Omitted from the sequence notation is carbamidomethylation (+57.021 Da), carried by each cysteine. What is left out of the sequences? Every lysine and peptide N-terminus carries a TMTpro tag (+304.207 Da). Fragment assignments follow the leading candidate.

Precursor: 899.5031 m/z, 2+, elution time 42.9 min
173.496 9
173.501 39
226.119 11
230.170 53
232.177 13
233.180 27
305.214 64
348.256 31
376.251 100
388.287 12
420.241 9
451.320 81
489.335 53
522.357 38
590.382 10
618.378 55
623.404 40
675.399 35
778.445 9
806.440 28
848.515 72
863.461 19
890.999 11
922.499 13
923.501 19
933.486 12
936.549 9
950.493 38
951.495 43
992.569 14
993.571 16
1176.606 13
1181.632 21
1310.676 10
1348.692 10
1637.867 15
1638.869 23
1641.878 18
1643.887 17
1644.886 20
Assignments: 451.320 -> y1 +K; 522.357 -> y2 +A; 623.404 -> y3 +T; 848.515 -> y5 +PQ; 992.569 -> y7 +GS; 376.251 -> b1 +A; 489.335 -> b2 +L; 618.378 -> b3 +E; 675.399 -> b4 +G; 806.440 -> b5 +M; 863.461 -> b6 +G; 950.493 -> b7 +S; 348.256 -> a1; 590.382 -> a3; 778.445 -> a5; 922.499 -> a7; 890.999 -> parent-NH3++; 226.119 -> internal PQ; 305.214 -> intact tag; 951.495 -> b7 isotope; 993.571 -> y7 isotope
Proposed peptide: ALEGMGSPQTAK (confidence 99%)
Cleavages seen: 10 of 11
Protein match: Clustered mitochondria protein homolog (Cluh, A0A0U1RRV5)
Protein positions: 1329-1340
Precursor neutral mass: 1796.992 Da
Order not shown by the fragments: P8-Q9

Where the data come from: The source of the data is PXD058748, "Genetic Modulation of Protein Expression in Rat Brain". organism=Rattus norvegicus. The sample: material: whole brain. Digested with trypsin. Fragmentation: HCD; instrument: Orbitrap Fusion.